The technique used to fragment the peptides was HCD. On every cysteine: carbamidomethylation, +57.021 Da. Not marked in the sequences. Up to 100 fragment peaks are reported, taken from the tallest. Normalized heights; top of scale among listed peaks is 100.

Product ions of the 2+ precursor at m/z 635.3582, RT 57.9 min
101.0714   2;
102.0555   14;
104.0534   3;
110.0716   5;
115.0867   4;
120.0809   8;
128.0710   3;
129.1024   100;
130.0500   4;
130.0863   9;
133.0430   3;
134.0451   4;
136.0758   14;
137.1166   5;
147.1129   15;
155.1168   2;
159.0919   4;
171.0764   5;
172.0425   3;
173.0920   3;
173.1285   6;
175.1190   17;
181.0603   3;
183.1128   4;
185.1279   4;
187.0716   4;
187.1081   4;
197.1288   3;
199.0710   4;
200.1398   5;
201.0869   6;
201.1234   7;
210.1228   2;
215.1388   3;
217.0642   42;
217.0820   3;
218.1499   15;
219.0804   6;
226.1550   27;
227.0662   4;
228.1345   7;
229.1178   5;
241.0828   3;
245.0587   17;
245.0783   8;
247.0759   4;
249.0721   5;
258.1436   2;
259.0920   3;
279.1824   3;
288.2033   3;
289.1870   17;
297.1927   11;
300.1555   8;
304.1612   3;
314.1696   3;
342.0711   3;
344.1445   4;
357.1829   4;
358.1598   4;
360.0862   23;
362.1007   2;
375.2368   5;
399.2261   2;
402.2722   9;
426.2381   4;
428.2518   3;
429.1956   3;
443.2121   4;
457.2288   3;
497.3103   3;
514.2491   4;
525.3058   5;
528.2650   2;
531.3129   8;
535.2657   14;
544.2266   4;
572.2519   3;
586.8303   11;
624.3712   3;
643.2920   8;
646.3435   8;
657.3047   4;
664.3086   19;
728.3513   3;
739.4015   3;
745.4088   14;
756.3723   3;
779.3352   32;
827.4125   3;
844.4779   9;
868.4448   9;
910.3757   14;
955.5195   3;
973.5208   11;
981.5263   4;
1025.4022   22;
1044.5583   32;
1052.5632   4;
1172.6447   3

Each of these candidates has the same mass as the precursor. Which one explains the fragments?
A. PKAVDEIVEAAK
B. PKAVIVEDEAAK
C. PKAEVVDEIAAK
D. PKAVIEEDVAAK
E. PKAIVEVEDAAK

PKAEVVDEIAAK (C).

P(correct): 99%
Peak assignments:
y1 147.1129
y2 218.1499
y3 289.1870
y4 402.2722
y5 531.3129
y6 646.3435
y7 745.4088
y8 844.4779
y9 973.5208
y10 1044.5583
y11 1172.6447
y11^2 586.8303
b2 226.1550
b3 297.1927
b4 426.2381
b5 525.3058
b6 624.3712
b7 739.4015
b8 868.4448
b9 981.5263
b10 1052.5632
y1-H2O 129.1024
y1-NH3 130.0863
y2-H2O 200.1398
y2-NH3 201.1234
y9-H2O 955.5195
b3-H2O 279.1824
a5 497.3103
AEV internal 300.1555
VVD internal 314.1696
VDE internal 344.1445
DEI internal 358.1598
AEVV internal 399.2261
KAEV internal 428.2518
DEIA internal 429.1956
EVVD internal 443.2121
VDEI internal 457.2288
imm(E) 102.0555